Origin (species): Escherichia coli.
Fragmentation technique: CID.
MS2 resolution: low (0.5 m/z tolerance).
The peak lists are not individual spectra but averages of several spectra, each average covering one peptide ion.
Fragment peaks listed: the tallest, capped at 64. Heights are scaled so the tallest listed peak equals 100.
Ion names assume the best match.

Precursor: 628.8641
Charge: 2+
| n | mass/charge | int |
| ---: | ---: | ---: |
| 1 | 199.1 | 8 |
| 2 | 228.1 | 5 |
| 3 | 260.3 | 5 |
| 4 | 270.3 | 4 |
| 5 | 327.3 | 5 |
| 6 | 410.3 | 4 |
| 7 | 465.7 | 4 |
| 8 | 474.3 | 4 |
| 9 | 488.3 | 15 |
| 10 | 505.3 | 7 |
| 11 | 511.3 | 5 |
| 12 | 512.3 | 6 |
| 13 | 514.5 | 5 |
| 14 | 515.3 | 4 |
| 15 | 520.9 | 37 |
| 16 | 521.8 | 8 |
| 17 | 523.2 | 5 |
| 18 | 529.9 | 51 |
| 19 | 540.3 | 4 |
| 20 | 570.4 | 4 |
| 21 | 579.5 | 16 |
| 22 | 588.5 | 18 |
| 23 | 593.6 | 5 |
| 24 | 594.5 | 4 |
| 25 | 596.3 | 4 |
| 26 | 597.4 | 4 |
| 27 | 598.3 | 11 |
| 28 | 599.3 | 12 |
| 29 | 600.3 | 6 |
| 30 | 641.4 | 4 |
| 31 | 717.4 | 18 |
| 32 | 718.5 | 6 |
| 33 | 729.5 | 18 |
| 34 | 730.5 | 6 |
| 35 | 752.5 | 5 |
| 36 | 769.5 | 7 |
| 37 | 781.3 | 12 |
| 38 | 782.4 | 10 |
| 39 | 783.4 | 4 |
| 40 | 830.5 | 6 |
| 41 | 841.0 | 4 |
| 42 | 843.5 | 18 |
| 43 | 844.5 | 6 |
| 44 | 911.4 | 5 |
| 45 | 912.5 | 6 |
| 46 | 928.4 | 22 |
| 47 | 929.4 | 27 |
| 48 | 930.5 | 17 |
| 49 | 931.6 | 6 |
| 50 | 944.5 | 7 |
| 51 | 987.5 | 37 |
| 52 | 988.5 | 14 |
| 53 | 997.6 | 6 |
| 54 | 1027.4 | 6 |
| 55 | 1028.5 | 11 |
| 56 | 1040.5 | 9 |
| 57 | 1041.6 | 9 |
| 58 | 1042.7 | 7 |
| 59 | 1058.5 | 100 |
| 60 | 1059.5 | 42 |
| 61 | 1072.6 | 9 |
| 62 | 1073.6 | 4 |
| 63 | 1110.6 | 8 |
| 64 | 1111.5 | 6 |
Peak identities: y10 = 1058.5 | y10²⁺ = 529.9 | y10 iso1 = 1059.5 | y9 = 987.5 | y10-H2O²⁺ = 520.9 | y7 = 843.5 | y6 = 729.5 | y8 = 930.5 | y11²⁺ = 579.5 | y4 = 488.3 | y9 iso1 = 988.5 | y5-NH3 = 599.3 | y5-H2O = 598.3 | y10-NH3 = 1041.6 | y10-H2O = 1040.5 | b2 = 199.1 | b11 = 1110.6 | y10-NH3 iso1 = 1042.7 | b8 = 769.5 | y6 iso1 = 730.5 | b10 = 997.6 | y8 iso1 = 931.6 | b11 iso1 = 1111.5 | y5-NH3 iso1 = 600.3 | y8-H2O = 912.5 | y7 iso1 = 844.5 | y2 = 260.3 | b4 = 327.3 | b6-NH3 = 511.3 | b7 = 641.4 | b3 = 270.3 | y8²⁺ = 465.7
Candidates, best first: {"VVAGSNLQDIIK": 0.99}
Molecular formula: C55H97N15O18; Calculated monoisotopic mass: 1255.7136 Da; Share of listed intensity explained: 67%; Species: Escherichia coli